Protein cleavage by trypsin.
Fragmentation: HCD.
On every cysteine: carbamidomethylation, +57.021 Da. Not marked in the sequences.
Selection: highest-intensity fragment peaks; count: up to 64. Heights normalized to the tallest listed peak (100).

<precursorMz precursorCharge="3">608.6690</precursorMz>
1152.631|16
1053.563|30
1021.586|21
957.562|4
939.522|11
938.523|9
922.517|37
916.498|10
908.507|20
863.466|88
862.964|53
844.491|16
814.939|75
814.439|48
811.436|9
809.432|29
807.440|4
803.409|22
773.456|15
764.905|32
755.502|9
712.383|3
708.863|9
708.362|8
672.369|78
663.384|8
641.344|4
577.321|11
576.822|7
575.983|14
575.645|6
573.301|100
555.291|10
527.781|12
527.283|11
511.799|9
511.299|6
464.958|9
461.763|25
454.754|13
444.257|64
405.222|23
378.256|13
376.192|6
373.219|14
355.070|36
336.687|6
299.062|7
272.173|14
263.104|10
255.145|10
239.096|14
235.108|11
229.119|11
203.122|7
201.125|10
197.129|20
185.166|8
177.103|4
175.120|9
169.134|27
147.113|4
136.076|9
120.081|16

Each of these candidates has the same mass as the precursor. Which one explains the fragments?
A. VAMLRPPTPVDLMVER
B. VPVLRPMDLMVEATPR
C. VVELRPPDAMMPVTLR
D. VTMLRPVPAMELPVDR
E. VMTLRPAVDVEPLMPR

(B)
Matched b and y ion counts: 2 for A, 20 for B, 2 for C, 3 for D and 3 for E.

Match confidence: 99%
Peak labels: [(169.13, "a2"), (175.12, "y1"), (197.13, "b2"), (201.13, "internal DL-CO"), (229.12, "internal DL"), (255.15, "y2-NH3"), (272.17, "y2"), (336.69, "y6^2"), (373.22, "y3"), (444.26, "y4"), (454.75, "b8^2"), (511.30, "b9^2"), (555.29, "y5-H2O"), (573.30, "y5"), (575.65, "y15^3"), (576.82, "b10^2"), (672.37, "y6"), (708.36, "y12^2"), (708.86, "y12^2 13C"), (764.91, "y13^2"), (803.41, "y7"), (814.44, "y14^2"), (814.94, "y14^2 13C"), (862.96, "y15^2"), (863.47, "y15^2 13C"), (908.51, "b8"), (916.50, "y8"), (1021.59, "b9"), (1152.63, "b10")]